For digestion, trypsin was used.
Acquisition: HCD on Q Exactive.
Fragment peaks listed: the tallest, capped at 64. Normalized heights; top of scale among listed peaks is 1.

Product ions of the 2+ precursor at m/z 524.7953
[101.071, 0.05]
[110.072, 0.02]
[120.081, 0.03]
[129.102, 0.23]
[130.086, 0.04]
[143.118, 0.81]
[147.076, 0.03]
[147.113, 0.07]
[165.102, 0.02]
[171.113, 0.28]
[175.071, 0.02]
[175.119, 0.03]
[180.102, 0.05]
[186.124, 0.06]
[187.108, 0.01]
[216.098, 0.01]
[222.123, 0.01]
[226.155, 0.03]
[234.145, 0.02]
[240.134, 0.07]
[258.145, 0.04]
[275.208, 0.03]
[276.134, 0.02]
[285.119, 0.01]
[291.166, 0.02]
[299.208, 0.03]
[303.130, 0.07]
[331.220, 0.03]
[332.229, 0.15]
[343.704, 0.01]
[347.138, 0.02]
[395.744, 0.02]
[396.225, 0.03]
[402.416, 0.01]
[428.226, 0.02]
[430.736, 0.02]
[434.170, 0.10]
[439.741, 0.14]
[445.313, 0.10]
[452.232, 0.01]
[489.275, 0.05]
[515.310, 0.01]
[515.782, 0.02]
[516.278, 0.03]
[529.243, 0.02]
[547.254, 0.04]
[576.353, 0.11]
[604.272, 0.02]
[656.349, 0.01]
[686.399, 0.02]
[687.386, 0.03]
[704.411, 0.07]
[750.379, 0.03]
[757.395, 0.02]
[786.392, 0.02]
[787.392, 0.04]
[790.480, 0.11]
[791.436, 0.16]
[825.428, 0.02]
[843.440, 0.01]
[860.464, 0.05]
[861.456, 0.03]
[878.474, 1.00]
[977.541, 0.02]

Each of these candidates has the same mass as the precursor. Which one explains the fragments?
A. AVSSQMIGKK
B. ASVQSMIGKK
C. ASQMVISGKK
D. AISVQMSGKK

Answer: A

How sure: almost certain
Fragment assignments:
* 878.474 = y8
* 143.118 = a2
* 171.113 = b2
* 129.102 = y1-H2O
* 791.436 = y7
* 332.229 = y3
* 439.741 = y8++
* 576.353 = y5
* 445.313 = y4
* 434.170 = int SSQM
* 147.113 = y1
* 704.411 = y6
* 303.130 = int SSQ
* 240.134 = b3-H2O
* 186.124 = int GK
* 101.071 = Q immonium
* 860.464 = y8-H2O
* 489.275 = y9++
* 130.086 = y1-NH3
* 258.145 = b3
* 687.386 = y6-NH3
* 516.278 = prec-NH3++
* 275.208 = y2
* 396.225 = y7++
* 861.456 = y8-NH3
* 299.208 = int IGK
* 147.076 = int SS-CO
* 175.071 = int SS
* 604.272 = b6
* 347.138 = int SQM
* 430.736 = y8-H2O++
* 977.541 = y9
* 216.098 = int SQ
* 187.108 = int VS
* 285.119 = int SSQ-H2O